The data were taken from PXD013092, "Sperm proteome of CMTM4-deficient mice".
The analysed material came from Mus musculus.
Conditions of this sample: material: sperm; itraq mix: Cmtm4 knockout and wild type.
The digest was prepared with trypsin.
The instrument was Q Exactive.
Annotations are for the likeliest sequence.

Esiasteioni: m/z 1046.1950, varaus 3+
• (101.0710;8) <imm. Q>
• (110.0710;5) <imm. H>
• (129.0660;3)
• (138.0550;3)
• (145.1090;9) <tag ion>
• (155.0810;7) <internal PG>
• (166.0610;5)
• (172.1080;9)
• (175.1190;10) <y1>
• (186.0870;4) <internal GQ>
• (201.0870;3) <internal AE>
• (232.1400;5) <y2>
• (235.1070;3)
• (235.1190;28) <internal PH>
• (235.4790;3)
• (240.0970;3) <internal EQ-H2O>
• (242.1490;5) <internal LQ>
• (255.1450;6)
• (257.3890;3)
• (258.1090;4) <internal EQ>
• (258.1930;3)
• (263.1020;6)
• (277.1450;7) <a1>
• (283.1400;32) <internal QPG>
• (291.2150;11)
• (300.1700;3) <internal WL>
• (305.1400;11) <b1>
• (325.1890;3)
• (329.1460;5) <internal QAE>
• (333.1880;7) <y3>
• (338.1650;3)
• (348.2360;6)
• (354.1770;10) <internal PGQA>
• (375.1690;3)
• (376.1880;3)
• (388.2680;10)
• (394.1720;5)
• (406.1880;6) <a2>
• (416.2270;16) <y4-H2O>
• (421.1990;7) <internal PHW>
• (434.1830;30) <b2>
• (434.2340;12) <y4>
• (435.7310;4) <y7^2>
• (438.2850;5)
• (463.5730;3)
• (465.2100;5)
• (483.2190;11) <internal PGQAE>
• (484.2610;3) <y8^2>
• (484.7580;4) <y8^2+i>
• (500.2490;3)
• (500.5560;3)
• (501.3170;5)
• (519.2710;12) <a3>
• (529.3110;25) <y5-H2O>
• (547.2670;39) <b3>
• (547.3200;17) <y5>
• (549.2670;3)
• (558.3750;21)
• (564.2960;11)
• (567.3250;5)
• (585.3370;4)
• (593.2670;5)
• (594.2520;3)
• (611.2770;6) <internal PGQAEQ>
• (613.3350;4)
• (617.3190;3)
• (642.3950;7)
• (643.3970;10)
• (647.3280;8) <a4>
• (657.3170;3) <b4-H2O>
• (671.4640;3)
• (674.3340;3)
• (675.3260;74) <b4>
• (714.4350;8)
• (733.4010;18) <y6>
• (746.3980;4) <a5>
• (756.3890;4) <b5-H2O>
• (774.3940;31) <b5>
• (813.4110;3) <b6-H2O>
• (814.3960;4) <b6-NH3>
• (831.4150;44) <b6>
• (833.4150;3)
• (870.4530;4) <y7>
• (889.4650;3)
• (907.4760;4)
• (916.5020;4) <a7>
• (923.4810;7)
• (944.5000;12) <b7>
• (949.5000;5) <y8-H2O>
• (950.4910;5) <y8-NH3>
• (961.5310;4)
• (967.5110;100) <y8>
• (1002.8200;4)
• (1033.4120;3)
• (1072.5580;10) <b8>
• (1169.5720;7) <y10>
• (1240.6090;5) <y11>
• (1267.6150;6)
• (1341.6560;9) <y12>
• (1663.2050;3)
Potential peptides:
1. (itraq4)-C(cam)ELQVGLQPGQAEQLTASDPHWLTTGR, almost certain, 99%
Elemental formula: C132[13C]3H214N39[15N]O44S
Theoretical neutral mass: 3135.5529 Da
Precursor mass error: +3.3 ppm
Share of listed intensity explained: 75%
Cleavages seen: 19 of 26
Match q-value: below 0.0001
Protein: Damage-control phosphatase ARMT1 (Armt1, A6H630)
Position in protein: 403-429
Organism: Mus musculus
Precursor neutral mass: 3135.563 Da